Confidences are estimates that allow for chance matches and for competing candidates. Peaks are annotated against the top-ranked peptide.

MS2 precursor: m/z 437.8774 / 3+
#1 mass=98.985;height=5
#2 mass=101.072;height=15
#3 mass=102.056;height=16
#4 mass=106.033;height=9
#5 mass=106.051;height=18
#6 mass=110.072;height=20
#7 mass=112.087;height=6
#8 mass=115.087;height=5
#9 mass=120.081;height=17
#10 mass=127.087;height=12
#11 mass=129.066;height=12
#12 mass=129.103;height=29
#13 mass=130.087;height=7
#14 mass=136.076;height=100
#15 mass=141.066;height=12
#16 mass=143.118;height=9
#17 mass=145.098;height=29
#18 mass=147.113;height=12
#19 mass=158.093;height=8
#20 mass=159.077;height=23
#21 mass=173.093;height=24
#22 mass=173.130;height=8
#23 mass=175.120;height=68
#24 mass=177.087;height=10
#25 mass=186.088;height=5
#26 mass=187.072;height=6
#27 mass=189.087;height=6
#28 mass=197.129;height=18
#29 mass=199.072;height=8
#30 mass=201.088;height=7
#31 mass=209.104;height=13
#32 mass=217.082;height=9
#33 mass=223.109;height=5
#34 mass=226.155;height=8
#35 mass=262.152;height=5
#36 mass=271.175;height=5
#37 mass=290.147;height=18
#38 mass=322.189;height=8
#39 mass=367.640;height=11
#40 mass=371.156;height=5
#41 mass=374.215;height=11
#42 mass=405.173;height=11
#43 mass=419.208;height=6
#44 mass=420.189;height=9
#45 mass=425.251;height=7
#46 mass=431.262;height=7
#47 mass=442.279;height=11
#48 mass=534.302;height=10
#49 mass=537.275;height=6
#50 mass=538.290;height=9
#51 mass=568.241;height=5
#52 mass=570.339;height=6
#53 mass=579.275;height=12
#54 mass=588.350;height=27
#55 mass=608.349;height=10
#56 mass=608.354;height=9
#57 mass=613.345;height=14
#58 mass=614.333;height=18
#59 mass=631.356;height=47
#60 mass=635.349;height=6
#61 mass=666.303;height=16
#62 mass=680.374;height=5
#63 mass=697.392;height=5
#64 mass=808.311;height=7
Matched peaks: {"175.120": "y1 +R", "262.152": "y2 +S", "534.302": "y4 +TK[Carbamyl]", "631.356": "y5 +P", "173.093": "b2 +TA", "158.093": "y1-17", "613.345": "y5-18", "614.333": "y5-17", "371.156": "b4-18", "145.098": "a2", "102.056": "E immonium", "112.087": "R-17 immonium", "136.076": "Y immonium"}
Call: TAESEYPTK[Carbamyl]SR
Estimated probability: 90%
Other candidates: none
Modifications: carbamylation on K9
Chemical formula: C54H86N16O22
Calculated monoisotopic mass: 1310.6103 Da
Intensity explained: 40%
Bonds covered: 5 of 10
Measured neutral mass: 1310.610 Da
Residues the ladder does not order: T1-A2, E3-Y6, T8-K9

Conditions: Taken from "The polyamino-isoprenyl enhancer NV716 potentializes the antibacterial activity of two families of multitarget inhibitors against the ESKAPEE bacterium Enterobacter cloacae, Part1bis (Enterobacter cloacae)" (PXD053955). Sample: Enterobacter cloacae. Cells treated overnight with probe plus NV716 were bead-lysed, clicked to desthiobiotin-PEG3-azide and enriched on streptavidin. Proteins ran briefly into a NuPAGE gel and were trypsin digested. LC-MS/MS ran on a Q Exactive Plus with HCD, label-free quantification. Conditions of this sample: strain: ATCC 23355; material: cell lysate; extract: streptavidin enrichment of click-labelled proteins. Digestion enzyme: trypsin. MS/MS acquired on Q Exactive Plus. Processing: isotope clusters collapsed and converted to charge 1; other peaks left as measured.